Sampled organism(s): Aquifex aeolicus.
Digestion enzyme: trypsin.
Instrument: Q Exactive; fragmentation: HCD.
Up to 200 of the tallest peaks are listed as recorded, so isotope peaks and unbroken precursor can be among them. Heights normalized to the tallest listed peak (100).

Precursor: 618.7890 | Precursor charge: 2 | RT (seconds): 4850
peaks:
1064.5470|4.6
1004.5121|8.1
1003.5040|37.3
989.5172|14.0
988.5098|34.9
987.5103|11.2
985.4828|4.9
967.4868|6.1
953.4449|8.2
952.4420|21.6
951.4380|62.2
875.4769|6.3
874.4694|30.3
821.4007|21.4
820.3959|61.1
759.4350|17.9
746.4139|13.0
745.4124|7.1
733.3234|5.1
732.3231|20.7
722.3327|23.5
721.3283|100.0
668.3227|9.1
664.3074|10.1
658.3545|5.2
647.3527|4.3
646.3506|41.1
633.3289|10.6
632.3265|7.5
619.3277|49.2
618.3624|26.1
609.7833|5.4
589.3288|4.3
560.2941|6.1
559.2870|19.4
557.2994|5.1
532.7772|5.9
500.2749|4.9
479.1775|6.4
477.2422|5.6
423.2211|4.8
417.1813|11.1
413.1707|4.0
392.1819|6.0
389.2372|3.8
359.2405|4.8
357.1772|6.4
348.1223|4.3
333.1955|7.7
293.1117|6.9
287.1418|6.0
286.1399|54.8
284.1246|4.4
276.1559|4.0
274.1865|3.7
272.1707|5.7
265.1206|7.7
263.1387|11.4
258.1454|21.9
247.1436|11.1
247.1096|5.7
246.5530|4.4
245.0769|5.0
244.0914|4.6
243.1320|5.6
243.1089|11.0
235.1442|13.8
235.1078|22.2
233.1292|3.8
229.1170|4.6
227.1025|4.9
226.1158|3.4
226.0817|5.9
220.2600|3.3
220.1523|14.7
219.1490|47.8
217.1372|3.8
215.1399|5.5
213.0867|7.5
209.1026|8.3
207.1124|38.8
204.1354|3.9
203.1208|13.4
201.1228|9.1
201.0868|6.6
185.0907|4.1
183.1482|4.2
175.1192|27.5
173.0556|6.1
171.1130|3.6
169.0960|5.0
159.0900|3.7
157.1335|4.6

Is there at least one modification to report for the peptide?
Yes. To be listed: carbamidomethylation on C7.

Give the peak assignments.
b2 = 173.06 | y1 = 175.12 | a3 = 258.15 | y2 = 274.19 | b3 = 286.14 | b3 M+1 = 287.14 | b4 = 417.18 | precursor-H2O++ = 609.78 | y5 = 664.31 | y6 = 721.33 | y6 M+1 = 722.33 | y7 = 820.40 | y7 M+1 = 821.40 | y8 = 951.44 | y8 M+1 = 952.44 | y8 M+2 = 953.44

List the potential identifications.
DGIMVGC[Carbamidomethyl]ETVR (99%)

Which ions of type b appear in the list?
b2, b3 and b4.

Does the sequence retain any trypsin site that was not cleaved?
None present.